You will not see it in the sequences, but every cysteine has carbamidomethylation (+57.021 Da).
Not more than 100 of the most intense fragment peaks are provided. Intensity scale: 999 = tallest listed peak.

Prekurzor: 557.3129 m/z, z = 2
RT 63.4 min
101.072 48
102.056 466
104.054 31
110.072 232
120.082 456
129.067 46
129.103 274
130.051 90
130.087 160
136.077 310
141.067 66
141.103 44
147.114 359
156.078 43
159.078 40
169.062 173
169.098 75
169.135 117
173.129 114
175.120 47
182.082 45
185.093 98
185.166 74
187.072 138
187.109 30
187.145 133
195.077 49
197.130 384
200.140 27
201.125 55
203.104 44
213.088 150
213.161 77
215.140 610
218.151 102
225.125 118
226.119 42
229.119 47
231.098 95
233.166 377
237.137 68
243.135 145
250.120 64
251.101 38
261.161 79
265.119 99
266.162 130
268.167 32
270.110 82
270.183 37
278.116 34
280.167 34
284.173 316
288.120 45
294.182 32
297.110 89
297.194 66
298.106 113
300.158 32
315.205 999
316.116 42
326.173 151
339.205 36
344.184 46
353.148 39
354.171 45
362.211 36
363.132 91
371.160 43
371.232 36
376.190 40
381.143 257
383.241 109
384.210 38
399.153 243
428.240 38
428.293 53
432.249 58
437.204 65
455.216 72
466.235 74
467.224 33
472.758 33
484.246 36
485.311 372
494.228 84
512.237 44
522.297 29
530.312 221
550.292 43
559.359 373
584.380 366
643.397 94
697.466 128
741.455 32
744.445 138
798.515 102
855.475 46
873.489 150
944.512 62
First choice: EGETLVGLPAK (confidence 99%)
Molecular formula: C49H84N12O17 | Precursor error: +3.1 ppm | Backbone bonds with an ion: 9 of 10 | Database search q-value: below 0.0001
Marked peaks: {"a1": 102.056, "y1-H2O": 129.103, "y1-NH3": 130.087, "y1": 147.114, "a2": 159.078, "b2-H2O": 169.062, "b2": 187.072, "y2-H2O": 200.140, "y2-NH3": 201.125, "y2": 218.151, "int GLP": 268.167, "int LVG": 270.183, "a3": 288.120, "y3-H2O": 297.194, "b3-H2O": 298.106, "y3": 315.205, "b3": 316.116, "int ETL-H2O": 326.173, "int GLPA": 339.205, "int ETL": 344.184, "int TLVG": 371.232, "b4-H2O": 399.153, "y4": 428.293, "y5": 485.311, "b5-H2O": 512.237, "y6": 584.380, "y7": 697.466, "y8": 798.515}

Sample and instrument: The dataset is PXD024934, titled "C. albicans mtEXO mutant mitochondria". Sampled organism(s): Candida albicans. Sample conditions: material: isolated mitochondria; extract: FASP trypsin digest. Enzyme used for proteolysis: trypsin. Acquisition: HCD on LTQ Orbitrap Elite.